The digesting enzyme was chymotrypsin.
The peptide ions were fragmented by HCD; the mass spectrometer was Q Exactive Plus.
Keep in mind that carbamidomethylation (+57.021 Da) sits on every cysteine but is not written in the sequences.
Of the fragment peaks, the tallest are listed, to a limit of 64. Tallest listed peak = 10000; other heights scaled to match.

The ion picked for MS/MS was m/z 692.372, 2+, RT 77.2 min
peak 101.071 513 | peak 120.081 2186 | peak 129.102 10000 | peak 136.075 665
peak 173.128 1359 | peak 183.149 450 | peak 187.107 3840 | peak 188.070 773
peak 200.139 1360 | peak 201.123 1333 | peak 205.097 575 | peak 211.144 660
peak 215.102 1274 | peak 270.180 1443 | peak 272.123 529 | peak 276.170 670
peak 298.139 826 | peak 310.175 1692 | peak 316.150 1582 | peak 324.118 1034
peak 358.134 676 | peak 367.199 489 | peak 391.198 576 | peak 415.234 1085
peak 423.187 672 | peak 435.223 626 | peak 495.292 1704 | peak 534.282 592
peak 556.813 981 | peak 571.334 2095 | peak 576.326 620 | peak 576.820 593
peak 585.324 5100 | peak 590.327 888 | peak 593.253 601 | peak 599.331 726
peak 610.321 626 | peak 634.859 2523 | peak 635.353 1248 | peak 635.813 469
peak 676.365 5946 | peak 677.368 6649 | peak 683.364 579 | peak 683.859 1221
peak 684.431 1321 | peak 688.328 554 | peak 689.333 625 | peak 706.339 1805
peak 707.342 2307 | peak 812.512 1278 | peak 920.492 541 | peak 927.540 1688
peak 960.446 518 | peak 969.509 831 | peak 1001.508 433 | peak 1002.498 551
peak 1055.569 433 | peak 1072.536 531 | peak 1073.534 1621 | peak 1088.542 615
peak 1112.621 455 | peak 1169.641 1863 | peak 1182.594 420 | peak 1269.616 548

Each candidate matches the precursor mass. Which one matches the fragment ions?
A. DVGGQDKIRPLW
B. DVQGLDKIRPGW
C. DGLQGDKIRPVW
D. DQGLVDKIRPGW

A, sequence DVGGQDKIRPLW.

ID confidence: firm, 99%
Fragment assignments: [(101.07, "imm. Q"), (187.11, "a_2"), (205.10, "y_1"), (215.10, "b_2"), (272.12, "b_3"), (358.13, "int. GGQD"), (415.23, "y_3"), (556.81, "y_9++"), (571.33, "y_4"), (585.32, "y_10++"), (590.33, "b_11++"), (634.86, "y_11++"), (683.36, "precursor-H2O++"), (683.86, "precursor-NH3++"), (812.51, "y_6"), (927.54, "y_7"), (969.51, "b_9"), (1112.62, "y_9"), (1169.64, "y_10")]
Probably co-isolated: ISDFKDPPTAKY (2+, m/z 691.35): b_2 201.12, y_2 310.18, b_3 316.15, y_6 676.37, b_6 706.34, b_10 1072.54